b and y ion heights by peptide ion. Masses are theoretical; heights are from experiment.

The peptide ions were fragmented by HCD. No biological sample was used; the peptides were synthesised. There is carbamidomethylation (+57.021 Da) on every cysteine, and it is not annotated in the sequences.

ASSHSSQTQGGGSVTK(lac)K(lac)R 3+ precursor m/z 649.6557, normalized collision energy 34
(159.076,2) "b2"
(175.119,11) "y1"
(246.108,1) "b3"
(288.179,2) "y3++"
(338.703,9) "y4++"
(343.149,2) "b7++"
(375.235,18) "y2"
(383.167,7) "b4"
(388.237,4) "y5++"
(393.672,6) "b8++"
(431.753,1) "y6++"
(457.702,2) "b9++"
(460.264,1) "y7++"
(470.199,10) "b5"
(486.212,4) "b10++"
(488.775,1) "y8++"
(514.723,1) "b11++"
(517.285,1) "y9++"
(543.234,1) "b12++"
(557.231,5) "b6"
(575.351,26) "y3"
(581.315,1) "y10++"
(586.750,1) "b13++"
(676.399,100) "y4"
(685.290,20) "b7"
(686.808,1) "b15++"
(775.467,30) "y5"
(786.338,12) "b8"
(851.429,1) "y15++"
(862.499,18) "y6"
(914.396,8) "b9"
(919.521,20) "y7"
(971.418,4) "b10"
(976.542,24) "y8"
(1028.439,3) "b11"
(1033.564,78) "y9"
(1085.461,3) "b12"
(1161.622,5) "y10"
(1172.493,3) "b13"
(1262.670,1) "y11"
(1271.561,1) "b14"
(1372.609,1) "b15"

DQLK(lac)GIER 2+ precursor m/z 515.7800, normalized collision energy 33
(175.119,51) "y1"
(244.093,70) "b2"
(304.162,12) "y2"
(337.695,3) "y5++"
(357.177,10) "b3"
(394.237,5) "y6++"
(417.246,7) "y3"
(474.267,100) "y4"
(674.383,83) "y5"
(787.467,80) "y6"

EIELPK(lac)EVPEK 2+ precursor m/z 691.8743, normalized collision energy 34
(147.113,13) "y1"
(243.134,29) "b2"
(276.155,2) "y2"
(372.177,21) "b3"
(373.208,41) "y3"
(449.748,46) "y7++"
(472.277,14) "y4"
(506.290,4) "y8++"
(601.319,9) "y5"
(801.435,6) "y6"
(898.488,100) "y7"
(1011.572,17) "y8"
(1140.615,17) "y9"

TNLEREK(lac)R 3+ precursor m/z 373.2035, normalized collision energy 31
(175.119,12) "y1"
(329.182,2) "b3"
(330.693,50) "y4++"
(375.235,1) "y2"
(395.214,100) "y5++"
(451.756,28) "y6++"
(458.225,1) "b4"
(504.278,4) "y3"
(614.326,1) "b5"
(660.379,1) "y4"
(789.421,1) "y5"

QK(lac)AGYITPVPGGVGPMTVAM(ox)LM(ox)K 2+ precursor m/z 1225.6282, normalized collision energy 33
(147.113,15) "y1"
(329.182,100) "b2"
(400.219,30) "b3"
(620.304,31) "b5"
(625.305,34) "y5"
(1030.557,23) "b9"
(1053.514,25) "y9"
(1110.536,44) "y10"
(1420.700,100) "y14"
(1616.821,23) "y16"

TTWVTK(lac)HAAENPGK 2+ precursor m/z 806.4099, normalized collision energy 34
(147.113,17) "y1"
(203.103,12) "b2"
(204.134,17) "y2"
(301.187,100) "y3"
(389.182,23) "b3"
(412.206,3) "y8++"
(415.230,21) "y4"
(488.250,9) "b4"
(512.265,3) "y9++"
(544.273,9) "y5"
(562.788,13) "y10++"
(589.298,3) "b5"
(612.323,7) "y11++"
(615.310,21) "y6"
(686.347,32) "y7"
(705.362,16) "y12++"
(755.886,4) "y13++"
(789.414,4) "b6"
(823.406,53) "y8"
(926.473,12) "b7"
(997.510,15) "b8"
(1023.522,22) "y9"
(1068.547,12) "b9"
(1124.569,58) "y10"
(1197.590,16) "b10"
(1223.638,24) "y11"
(1311.633,28) "b11"
(1409.717,11) "y12"
(1465.707,2) "b13"

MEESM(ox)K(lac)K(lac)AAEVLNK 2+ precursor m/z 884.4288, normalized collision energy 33
(147.113,31) "y1"
(261.090,70) "b2"
(261.156,83) "y2"
(374.240,78) "y3"
(390.133,26) "b3"
(473.308,44) "y4"
(477.165,11) "b4"
(512.720,2) "b7++"
(572.832,7) "y9++"
(602.351,33) "y5"
(624.200,7) "b5"
(646.350,3) "y10++"
(673.388,51) "y6"
(689.866,3) "y11++"
(744.425,100) "y7"
(824.316,9) "b6"
(944.541,74) "y8"
(1024.433,9) "b7"
(1095.470,6) "b8"
(1144.657,48) "y9"
(1166.507,5) "b9"
(1291.693,13) "y10"
(1295.549,6) "b10"
(1378.725,14) "y11"
(1394.618,3) "b11"
(1507.767,11) "y12"